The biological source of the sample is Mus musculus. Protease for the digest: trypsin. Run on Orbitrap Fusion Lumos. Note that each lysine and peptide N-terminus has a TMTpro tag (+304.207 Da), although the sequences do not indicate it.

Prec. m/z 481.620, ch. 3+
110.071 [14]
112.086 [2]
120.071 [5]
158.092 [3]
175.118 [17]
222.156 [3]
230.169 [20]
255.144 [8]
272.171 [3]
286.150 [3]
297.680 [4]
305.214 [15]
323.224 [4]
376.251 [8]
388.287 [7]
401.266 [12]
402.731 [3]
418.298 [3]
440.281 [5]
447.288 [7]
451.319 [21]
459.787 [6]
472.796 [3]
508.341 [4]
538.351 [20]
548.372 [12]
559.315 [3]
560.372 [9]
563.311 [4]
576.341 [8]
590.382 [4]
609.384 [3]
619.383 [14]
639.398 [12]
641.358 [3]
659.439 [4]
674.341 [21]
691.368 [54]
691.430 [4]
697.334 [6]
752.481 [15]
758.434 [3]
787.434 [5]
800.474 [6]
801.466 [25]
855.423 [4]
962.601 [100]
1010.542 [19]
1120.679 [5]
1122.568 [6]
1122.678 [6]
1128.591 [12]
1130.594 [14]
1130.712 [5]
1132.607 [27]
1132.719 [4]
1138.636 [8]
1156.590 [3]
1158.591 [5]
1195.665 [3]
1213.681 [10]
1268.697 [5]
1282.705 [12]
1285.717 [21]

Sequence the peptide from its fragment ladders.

The precursor at m/z 481.620, charge 3+, has a neutral mass of 1441.838 Da.

Here is the y series, read from the C-terminus and starting from water plus a proton (19.018):
y1 451.319: +432.301 = K(+304.21)
y2 538.351: +87.032 = S
y3 639.398: +101.047 = T
y4 752.481: +113.083 = L/I
The whole peptide (MH+) lies 690.36 above the last y ion, matching a gap (residues unknown)

The b ions, taken from the N-terminus, build up from a proton (1.007):
b2 576.341: +575.334 = possibly D + R, after taking off the terminal +304.21 (order not shown)
b3 691.368: +115.027 = D

What the steps support is [575.334 Da]DLTSK; they leave the rest open. L stands for leucine or isoleucine, which have the same mass.

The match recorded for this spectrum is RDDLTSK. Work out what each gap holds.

Gap 575.334 -> (+304.21)-RD (575.335)
Peptide mass: 1441.839 Da (calculated).

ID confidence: 0.99
Identified fragments: 451.319 is y1; 538.351 is y2; 639.398 is y3; 752.481 is y4; 576.341 is b2; 691.368 is b3; 402.731 is b4^2; 559.315 is b2-NH3; 674.341 is b3-NH3; 112.086 is R-NH3 immonium; 305.214 is tag ion